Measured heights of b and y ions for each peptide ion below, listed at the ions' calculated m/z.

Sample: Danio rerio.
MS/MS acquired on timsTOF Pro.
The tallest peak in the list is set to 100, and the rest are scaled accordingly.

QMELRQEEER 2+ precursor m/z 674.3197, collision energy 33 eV
260.1064 36 b2
304.1616 73 y2
389.1489 64 b3
433.2041 14 y3
502.2330 48 b4
562.2467 68 y4
658.3341 82 b5
690.3053 35 y5
846.4064 30 y6
915.4353 48 b7
1044.4779 100 b8
1173.5205 20 b9

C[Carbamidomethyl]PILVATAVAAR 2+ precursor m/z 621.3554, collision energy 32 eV
371.1747 100 b3
416.2616 10 y4
484.2588 27 b4
487.2987 43 y5
583.3272 17 b5
659.3835 49 y7
871.5359 32 y9
984.6201 10 y10
1067.5918 11 b11

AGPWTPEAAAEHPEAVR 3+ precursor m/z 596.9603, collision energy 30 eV
454.7329 40 y8(2+)
490.2514 56 y9(2+)
513.2456 38 b5
525.7700 58 y10(2+)
571.3198 32 y5
590.2913 100 y11(2+)
638.8177 81 y12(2+)
689.3415 63 y13(2+)
708.3787 15 y6
782.3812 29 y14(2+)
837.4213 81 y7
908.4584 32 y8
979.4955 15 y9
1179.5753 34 y11

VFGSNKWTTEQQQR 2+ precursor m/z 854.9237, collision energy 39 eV
247.1441 31 b2
304.1656 50 b3
391.1976 32 b4
431.2361 100 y3
505.2405 51 b5
559.2947 29 y4
633.3355 15 b6
688.3373 72 y5
789.3849 46 y6
819.4148 95 b7
890.4326 49 y7
920.4625 31 b8
1021.5101 31 b9
1076.5120 54 y8

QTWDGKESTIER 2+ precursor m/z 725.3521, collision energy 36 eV
304.1616 46 y2
416.1928 47 b3
417.2456 41 y3
518.2933 9 y4
531.2198 44 b4
605.3253 100 y5
716.3362 68 b6
734.3679 99 y6
845.3788 10 b7
862.4629 11 y7
919.4843 44 y8
1034.5112 25 y9
1220.5906 33 y10

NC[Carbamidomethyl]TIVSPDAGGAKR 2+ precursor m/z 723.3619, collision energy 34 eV
275.0808 63 b2
374.2510 35 y3
376.1285 72 b3
431.2725 58 y4
488.2939 30 y5
489.2126 100 b4
559.3311 73 y6
588.2810 15 b5
674.3580 17 y7
675.3130 52 b6
771.4108 75 y8
858.4428 86 y9
957.5112 63 y10
1070.5953 13 y11
1171.6429 13 y12
1271.6049 13 b13

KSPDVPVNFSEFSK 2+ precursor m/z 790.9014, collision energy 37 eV
313.1870 40 b3
381.2133 42 y3
428.2140 100 b4
510.2558 63 y4
527.2824 34 b5
597.2878 34 y5
624.3351 53 b6
723.4036 54 b7
744.3563 65 y6
858.3992 32 y7
957.4677 10 y8
984.5149 9 b9
1054.5204 83 y9
1071.5469 9 b10
1153.5887 9 y10
1200.5895 47 b11
1268.6157 11 y11
1347.6580 11 b12
1365.6685 49 y12

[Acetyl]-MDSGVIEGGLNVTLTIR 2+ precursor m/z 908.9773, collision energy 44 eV
288.2030 17 y2
289.0853 40 b2
376.1173 15 b3
389.2507 14 y3
433.1388 68 b4
502.3347 20 y4
532.2072 100 b5
603.3824 10 y5
645.2913 24 b6
702.4509 14 y6
774.3339 10 b7
816.4938 3 y7
831.3553 12 b8
888.3768 8 b9
929.5778 9 y8
986.5993 12 y9
1001.4608 3 b10
1043.6207 5 y10
1172.6633 7 y11
1285.7474 8 y12
1441.8373 12 y14

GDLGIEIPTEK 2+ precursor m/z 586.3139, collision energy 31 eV
276.1554 59 y2
286.1397 11 b3
343.1612 34 b4
456.2453 73 b5
474.2558 58 y4
585.2878 44 b6
587.3399 26 y5
698.3719 100 b7
716.3825 96 y6
829.4666 35 y7
886.4880 74 y8